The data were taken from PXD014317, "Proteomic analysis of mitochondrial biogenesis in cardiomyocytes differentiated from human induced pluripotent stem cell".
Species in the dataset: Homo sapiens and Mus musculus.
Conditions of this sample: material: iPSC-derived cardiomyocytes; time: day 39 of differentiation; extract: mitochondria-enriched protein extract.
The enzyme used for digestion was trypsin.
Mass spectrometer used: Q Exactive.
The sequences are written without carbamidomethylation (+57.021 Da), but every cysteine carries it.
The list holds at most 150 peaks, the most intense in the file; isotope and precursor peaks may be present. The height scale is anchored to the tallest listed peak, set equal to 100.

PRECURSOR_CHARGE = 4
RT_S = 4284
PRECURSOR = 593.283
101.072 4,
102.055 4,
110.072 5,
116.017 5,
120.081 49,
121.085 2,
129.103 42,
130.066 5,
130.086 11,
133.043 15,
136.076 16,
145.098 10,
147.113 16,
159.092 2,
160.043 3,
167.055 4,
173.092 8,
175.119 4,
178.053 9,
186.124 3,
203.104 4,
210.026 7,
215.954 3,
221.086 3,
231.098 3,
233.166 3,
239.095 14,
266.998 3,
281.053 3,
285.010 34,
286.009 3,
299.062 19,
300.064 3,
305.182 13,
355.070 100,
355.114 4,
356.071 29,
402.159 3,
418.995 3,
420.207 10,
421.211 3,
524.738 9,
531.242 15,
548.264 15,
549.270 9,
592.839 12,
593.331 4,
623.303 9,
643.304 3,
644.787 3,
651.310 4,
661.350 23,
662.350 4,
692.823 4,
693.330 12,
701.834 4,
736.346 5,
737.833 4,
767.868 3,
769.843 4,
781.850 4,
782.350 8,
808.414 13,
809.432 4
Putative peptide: TEM[+15.9949]KQEREPVGTCFLQDGTK, probability 99%
Mods: oxidation on M3
Theoretical neutral mass: 2369.0991 Da
Share of listed intensity explained: 44%
Stretches of unproven order: T1-E2, M3-E8, P9-G11, G18-T19
Marked peaks: 101.072 = Imm-Q, 102.055 = Imm-E, 120.081 = Imm-F, 121.085 = Imm-F iso1, 129.103 = y1-H2O, 130.086 = y1-NH3, 133.043 = Imm-C(cam), 147.113 = y1, 203.104 = a2, 231.098 = b2, 305.182 = y3, 402.159 = int(QDGT), 420.207 = y4, 421.211 = y4 iso1, 524.738 = b8^2, 531.242 = y5-NH3, 548.264 = y5, 549.270 = y5 iso1, 651.310 = b11^2, 661.350 = y6, 662.350 = y6 iso1, 692.823 = b12-H2O^2, 701.834 = b12^2, 781.850 = b13^2, 782.350 = b13^2 iso1, 808.414 = y7